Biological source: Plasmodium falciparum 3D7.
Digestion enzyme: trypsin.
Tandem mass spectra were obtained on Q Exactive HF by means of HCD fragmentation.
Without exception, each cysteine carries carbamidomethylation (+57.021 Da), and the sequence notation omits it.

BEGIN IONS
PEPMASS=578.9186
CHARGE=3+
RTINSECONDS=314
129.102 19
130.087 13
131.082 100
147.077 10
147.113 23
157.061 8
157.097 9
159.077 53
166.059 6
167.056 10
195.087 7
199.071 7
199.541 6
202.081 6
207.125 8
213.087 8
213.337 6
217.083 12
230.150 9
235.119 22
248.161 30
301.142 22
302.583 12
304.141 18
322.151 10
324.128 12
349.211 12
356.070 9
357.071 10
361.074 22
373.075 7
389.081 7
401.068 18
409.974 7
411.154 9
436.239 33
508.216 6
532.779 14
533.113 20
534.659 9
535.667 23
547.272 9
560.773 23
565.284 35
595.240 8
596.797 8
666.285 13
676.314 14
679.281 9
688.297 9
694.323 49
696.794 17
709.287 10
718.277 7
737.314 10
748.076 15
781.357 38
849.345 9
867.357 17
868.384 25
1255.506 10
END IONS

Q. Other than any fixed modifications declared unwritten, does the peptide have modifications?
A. No modification to report.

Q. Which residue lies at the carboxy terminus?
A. Lysine, written K.

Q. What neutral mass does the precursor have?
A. It comes to 1733.734 Da, via (m/z − 1.00728) × 3.

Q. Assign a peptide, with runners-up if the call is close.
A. SASPHGESNSSEESTTK
How sure: very strong, 99%

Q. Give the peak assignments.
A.
y1	147.113
y2	248.161
y3	349.211
y4	436.239
y5	565.284
y6	694.323
y7	781.357
y8	868.384
y13^2	696.794
b2	159.077
b7	666.285
b9	867.357
y1-18	129.102
y1-17	130.087
y2-18	230.150
y5-18	547.272
y6-18	676.314
b9-18	849.345
a2	131.082
HG internal	195.087
ES-18 internal	199.071
SN internal	202.081
PH-28 internal	207.125
ES internal	217.083
PH internal	235.119
SPH-18 internal	304.141
SPH internal	322.151
HGE internal	324.128
PHGES internal	508.216

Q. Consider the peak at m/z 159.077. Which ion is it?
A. m/z: 159.077 | Ion: b2 | Description: the first 2 residues (SA), charge 1+